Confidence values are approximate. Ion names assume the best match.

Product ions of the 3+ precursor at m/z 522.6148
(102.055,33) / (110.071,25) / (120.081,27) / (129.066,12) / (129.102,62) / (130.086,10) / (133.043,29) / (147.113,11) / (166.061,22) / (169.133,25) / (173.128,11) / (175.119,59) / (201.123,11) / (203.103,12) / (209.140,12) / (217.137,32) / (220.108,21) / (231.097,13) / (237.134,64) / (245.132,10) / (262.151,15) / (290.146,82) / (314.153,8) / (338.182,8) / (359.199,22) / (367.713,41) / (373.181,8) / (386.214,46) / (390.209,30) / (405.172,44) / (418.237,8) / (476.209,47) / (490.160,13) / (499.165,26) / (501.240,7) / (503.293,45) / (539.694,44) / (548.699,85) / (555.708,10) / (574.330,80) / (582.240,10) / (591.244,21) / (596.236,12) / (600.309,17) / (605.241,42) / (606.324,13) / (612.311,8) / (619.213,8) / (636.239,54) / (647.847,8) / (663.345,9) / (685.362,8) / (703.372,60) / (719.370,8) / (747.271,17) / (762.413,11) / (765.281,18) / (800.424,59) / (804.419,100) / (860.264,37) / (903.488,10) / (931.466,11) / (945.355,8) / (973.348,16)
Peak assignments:
- 804.419: y7+
- 574.330: y5+
- 703.372: y6+
- 175.119: y1+
- 503.293: y4+
- 102.055: imm E
- 390.209: y3+
- 120.081: imm F
- 262.151: y2+
- 762.413: b7+
- 903.488: y8+
- 663.345: b6+
- 719.370: y13++
- 685.362: y6-H2O+
- 373.181: y3-NH3+
Proposed peptides: {"KSGKDFVTEALQSR": "very strong"}
Mods: none
Formula: C67H112N20O23
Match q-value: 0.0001
Source protein: Phosphomevalonate kinase (PMVK, Q15126)
Protein positions: 19-32
Species: Homo sapiens
Further peaks fit a co-eluting peptide: VHTEC[+57.0215]C[+57.0215]HGDLLEC[+57.0215]ADDR (4+), giving b2+ 237.134, y2+ 290.146, b3+ 338.182, y3+ 405.172, y4+ 476.209, y5+ 636.239, y6+ 765.281

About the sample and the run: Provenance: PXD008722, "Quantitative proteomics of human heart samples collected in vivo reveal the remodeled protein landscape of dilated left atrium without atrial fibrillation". Biological source: Homo sapiens. Recorded for this sample: material: right atrium biopsy; clinical group: mitral valve regurgitation; fraction: 10. Proteolytic enzyme: trypsin. Acquired on Q Exactive with HCD.